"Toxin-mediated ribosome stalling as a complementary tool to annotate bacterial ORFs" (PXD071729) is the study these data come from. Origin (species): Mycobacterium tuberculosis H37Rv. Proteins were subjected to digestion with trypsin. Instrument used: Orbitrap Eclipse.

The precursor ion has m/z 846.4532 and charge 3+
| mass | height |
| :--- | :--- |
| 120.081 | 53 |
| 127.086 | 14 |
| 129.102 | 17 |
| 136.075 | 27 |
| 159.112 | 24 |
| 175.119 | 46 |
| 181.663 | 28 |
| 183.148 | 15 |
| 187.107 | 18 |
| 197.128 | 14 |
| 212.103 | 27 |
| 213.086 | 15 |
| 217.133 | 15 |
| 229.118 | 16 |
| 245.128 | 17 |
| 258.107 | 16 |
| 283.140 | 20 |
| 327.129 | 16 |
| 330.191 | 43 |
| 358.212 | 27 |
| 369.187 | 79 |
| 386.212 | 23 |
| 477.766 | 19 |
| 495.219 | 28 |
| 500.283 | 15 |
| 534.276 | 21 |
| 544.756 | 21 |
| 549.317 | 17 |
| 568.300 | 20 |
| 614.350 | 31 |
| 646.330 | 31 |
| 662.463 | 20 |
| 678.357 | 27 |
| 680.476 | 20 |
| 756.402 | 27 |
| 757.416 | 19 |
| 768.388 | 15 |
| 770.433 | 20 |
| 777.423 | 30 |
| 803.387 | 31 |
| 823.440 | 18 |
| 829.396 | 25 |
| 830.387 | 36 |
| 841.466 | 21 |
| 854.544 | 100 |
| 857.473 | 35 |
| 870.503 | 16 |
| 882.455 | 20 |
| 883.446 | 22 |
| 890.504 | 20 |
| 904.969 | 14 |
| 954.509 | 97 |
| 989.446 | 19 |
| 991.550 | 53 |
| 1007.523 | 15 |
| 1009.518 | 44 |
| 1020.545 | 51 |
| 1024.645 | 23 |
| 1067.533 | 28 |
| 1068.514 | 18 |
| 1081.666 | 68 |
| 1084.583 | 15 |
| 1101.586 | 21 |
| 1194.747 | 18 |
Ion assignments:
y1: 175.119
y4: 549.317
y5: 678.357
y6: 777.423
y7: 890.504
y8: 991.550
b5: 500.283
b8: 857.473
b9: 1020.545
int. GQP: 283.140
int. PDN: 327.129
int. PFL: 358.212
imm(F): 120.081
imm(Y): 136.075
Proposed peptides:
- KSVGQPFLYPDNSLTLVENFLR [90%]
Modified residues: none
Calculated monoisotopic mass: 2536.3326 Da
Error: +2.0 ppm
Intensity explained: 25%
Cleavages seen: 9 of 21
From protein: Citrate synthase 1 (gltA2, P9WPD5)
Position in protein: 181-202
Organism: Mycobacterium tuberculosis
Precursor neutral mass: 2536.338 Da
Order not shown by the fragments: K1-Q5, P6-L8, P10-L14, N19-L21
Probably mixed in: EM[Oxidation]VGQGSANVVSGLLGGLPITGVIVR [z=3] - y8 854.544, y10 1024.645, y11 1081.666, y12 1194.747